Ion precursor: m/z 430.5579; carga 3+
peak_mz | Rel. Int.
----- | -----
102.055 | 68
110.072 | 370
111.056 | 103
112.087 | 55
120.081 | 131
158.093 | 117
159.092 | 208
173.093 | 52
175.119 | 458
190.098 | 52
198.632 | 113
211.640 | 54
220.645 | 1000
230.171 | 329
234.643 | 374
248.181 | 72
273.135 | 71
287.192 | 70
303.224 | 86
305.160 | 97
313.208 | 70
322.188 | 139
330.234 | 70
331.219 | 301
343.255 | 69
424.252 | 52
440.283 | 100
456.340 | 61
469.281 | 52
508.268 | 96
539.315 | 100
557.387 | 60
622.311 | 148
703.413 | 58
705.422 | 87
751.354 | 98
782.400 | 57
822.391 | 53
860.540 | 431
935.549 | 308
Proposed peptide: [+229.1629]-THAENWFR 99%
PTMs: a TMT 6/10/11-plex tag on the N-terminus | Chemical formula: C56[13C]4H85N16[15N]O15 | Calculated monoisotopic mass: 1288.6516 Da | Error: +0.2 ppm | Bond coverage: 7 of 7 | Organism: Homo sapiens | Precursor neutral mass: 1288.652 Da | Stretches of unproven order: none
Matched peaks: 175.119 [y1] | 322.188 [y2] | 508.268 [y3] | 622.311 [y4] | 751.354 [y5] | 822.391 [y6] | 331.219 [b1] | 234.643 [b2++] | 539.315 [b3] | 782.400 [b5] | 158.093 [y1-NH3] | 305.160 [y2-NH3] | 303.224 [a1] | 440.283 [a2] | 102.055 [imm E] | 110.072 [imm H] | 112.087 [imm R-NH3] | 120.081 [imm F] | 159.092 [imm W] | 230.171 [intact tag]

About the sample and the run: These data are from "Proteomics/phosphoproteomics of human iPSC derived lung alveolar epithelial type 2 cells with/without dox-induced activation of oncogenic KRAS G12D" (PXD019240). The sample was taken from Homo sapiens. Conditions of this sample: strain: iPSC line with NKX2-1 GFP and SFTPC tdTomato reporters; material: iPSC-derived alveolar epithelial type 2 cells; genotype: doxycycline-inducible KRAS G12D in AAVS1; extract: whole proteome; tmt mix: doxycycline vs vehicle. Enzyme: trypsin. The mass spectrometer used for acquisition was Q Exactive HF-X. These are deconvoluted peaks, so an ion of higher charge, the precursor included, can appear at its 1+ m/z.